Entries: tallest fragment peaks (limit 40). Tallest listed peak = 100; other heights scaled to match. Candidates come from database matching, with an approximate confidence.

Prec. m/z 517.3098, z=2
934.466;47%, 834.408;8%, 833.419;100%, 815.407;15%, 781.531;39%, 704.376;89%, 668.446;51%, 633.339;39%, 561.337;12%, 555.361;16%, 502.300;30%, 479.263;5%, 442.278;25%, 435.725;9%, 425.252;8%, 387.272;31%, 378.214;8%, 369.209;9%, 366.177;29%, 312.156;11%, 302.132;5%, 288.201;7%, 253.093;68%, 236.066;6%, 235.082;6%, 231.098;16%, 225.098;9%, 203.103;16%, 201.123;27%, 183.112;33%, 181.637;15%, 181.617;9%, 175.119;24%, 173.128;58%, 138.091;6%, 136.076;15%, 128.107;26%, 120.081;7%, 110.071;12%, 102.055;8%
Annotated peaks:
immonium H	110.071
y1	175.119
a2	225.098
b2-H2O	235.082
b2	253.093
b3	366.177
y4-NH3	425.252
y4	442.278
b4	479.263
y5	555.361
y6	668.446
y7	781.531
Candidate peptides:
  DHILIPVAR, probability 99%
PTMs: none; Precursor mass error: -2.9 ppm; Share of listed intensity explained: 30%; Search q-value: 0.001; Specificity: one end was not made by the enzyme; Residues whose order the peaks leave open: D1-H2, P6-A8

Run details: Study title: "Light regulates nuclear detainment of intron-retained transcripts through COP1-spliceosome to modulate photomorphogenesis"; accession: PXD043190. The sample comes from Arabidopsis thaliana. The sample: genotype: DCS2 overexpression (YFP tag); treatment: immunoprecipitation bait DCS2 (YFP tag). The enzyme used for digestion was trypsin. Fragmentation was carried out by HCD, with Orbitrap Fusion as the instrument.